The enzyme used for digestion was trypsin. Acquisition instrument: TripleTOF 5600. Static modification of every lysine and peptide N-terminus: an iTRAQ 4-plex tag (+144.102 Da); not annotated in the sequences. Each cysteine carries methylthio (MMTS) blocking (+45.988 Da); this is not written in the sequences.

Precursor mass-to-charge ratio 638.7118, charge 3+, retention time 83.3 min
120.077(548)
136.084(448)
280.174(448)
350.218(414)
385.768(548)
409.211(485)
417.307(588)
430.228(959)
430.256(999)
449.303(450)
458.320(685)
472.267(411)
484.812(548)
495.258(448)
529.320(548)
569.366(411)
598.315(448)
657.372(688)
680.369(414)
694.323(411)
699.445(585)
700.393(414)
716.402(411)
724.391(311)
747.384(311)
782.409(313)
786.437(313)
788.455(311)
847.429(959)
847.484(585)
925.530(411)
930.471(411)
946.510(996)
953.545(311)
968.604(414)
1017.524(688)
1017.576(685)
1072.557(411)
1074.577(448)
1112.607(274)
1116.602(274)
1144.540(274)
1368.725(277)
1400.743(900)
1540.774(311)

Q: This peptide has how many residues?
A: It has 15 residues.

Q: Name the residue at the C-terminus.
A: R (arginine).

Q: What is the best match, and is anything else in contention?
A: KPANVVAVMEELVAR
Assignment confidence: very strong, 99%

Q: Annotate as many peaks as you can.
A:
y6+: 716.402
y7+: 847.429
y8+: 946.510
y9+: 1017.524
y10+: 1116.602
y13+: 1400.743
b1+: 417.307
b4+: 699.445
b4++: 350.218
b7+: 968.604
b7++: 484.812

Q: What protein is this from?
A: Protein SLOW WALKER 1 (SWA1, O82266), residues 422 to 436 (not unique: other genes encoding it, 2).

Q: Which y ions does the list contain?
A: y6, y7, y8, y9, y10 and y13.